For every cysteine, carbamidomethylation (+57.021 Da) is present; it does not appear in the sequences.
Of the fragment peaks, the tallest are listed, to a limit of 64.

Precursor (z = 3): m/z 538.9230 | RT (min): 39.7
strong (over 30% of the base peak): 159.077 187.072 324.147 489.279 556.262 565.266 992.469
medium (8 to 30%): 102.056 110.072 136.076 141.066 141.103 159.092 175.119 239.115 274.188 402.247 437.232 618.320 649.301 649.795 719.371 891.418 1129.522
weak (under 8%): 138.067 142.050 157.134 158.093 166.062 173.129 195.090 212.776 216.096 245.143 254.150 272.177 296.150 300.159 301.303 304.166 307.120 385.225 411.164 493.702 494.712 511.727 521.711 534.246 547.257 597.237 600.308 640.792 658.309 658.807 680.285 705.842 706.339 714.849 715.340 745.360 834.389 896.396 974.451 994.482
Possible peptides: {"N[Deamidated]ALWHTGDTESQVR": "98%"}
Modified residues: deamidation on N1
Chemical formula: C68H103N21O25
Theoretical neutral mass: 1613.7434 Da
Precursor mass error: +2.3 ppm
Bond coverage: 11 of 13
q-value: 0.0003
From protein: Cartilage oligomeric matrix protein (COMP, P49747)
Measured neutral mass: 1613.747 Da
Stretches of unproven order: N1-A2, G7-D8
Peak annotations: immonium E = 102.06 | immonium H = 110.07 | y1-NH3 = 158.09 | a2 = 159.08 | immonium W = 159.09 | y1 = 175.12 | b2 = 187.07 | int SQ = 216.10 | int HT = 239.12 | y4^2+ = 245.14 | y2 = 274.19 | int WH-CO = 296.15 | b3 = 300.16 | int WH = 324.15 | y3 = 402.25 | int HTGD = 411.16 | int LWH = 437.23 | y4 = 489.28 | y10-H2O^2+ = 556.26 | y10^2+ = 565.27 | y5-H2O = 600.31 | y5 = 618.32 | y11-H2O^2+ = 649.30 | y11-NH3^2+ = 649.80 | y11^2+ = 658.31 | y11^2+ M+1 = 658.81 | y12-H2O^2+ = 705.84 | b6-H2O = 706.34 | y12^2+ = 714.85 | y6 = 719.37 | y8 = 891.42 | b8 = 896.40 | y9-H2O = 974.45 | y9 = 992.47 | y10 = 1129.52

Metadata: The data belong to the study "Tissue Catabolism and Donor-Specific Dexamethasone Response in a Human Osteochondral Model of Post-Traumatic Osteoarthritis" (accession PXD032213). The sample was sourced from Homo sapiens. Sample conditions: material: articular cartilage; clinical group: normal (Collins grade 0-1); treatment: no treatment; time: 21 days culture; medium: low-glucose phenol red-free DMEM. The digest was prepared with trypsin. The fragmentation method was HCD, and the measurements were made on Q Exactive HF-X.